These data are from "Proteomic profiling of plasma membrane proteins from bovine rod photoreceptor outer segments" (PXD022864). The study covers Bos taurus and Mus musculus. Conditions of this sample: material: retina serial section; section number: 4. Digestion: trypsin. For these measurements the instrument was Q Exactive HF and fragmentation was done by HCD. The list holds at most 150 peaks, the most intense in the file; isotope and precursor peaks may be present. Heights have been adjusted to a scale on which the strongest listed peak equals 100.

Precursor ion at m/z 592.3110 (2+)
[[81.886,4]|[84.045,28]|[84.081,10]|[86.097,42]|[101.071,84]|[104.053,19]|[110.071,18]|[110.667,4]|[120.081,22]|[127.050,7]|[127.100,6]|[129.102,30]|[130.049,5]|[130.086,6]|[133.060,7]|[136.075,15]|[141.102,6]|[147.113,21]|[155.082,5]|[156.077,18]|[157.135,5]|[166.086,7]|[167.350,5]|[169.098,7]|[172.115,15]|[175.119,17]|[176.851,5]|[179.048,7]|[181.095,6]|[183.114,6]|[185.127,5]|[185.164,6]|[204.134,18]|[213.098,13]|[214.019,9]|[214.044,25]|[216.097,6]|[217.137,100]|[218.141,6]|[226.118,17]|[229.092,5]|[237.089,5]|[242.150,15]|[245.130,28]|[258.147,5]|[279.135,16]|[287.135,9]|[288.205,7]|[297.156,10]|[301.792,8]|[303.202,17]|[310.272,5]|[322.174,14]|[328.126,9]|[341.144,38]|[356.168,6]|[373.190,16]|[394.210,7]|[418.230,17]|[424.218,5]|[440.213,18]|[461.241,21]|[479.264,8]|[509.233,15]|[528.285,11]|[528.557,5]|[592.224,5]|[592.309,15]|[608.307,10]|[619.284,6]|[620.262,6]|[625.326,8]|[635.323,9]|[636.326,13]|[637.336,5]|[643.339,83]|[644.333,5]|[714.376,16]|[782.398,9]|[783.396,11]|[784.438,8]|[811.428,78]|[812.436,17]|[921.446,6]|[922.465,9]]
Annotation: 147.113 y1 +K, 204.134 y2 +G, 303.202 y3 +V, 418.230 y4 +D, 643.339 y6 +PQ, 322.174 y6²⁺, 714.376 y7 +A, 811.428 y8 +P, 245.130 b2 +ML, 373.190 b3 +Q, 129.102 y1-H2O, 130.086 y1-NH3, 625.326 y6-H2O, 922.465 y9-NH3, 461.241 y9-H2O²⁺, 356.168 b3-NH3, 217.137 a2, 592.309 precursor²⁺, 141.102 int. PA-CO, 169.098 int. PA, 226.118 int. QP, 242.150 int. LQ, 297.156 int. QPA, 341.144 int. PQD, 394.210 int. QPAP, 440.213 int. PQDV, 509.233 int. PAPQD, 608.307 int. PAPQDV, 84.045 immonium Q-NH3, 84.081 immonium K-NH3, 86.097 immonium L/I, 101.071 immonium Q, 104.053 immonium M, 218.141 a2 iso1, 812.436 y8 iso1
Assignment: MLQPAPQDVGK
Confidence: 99%
Elemental formula: C51H86N14O16S
Error: +0.6 ppm
Share of listed intensity explained: 66%
Neutral mass: 1182.607 Da
Order not fixed by the main ion series: M1-L2, P6-Q7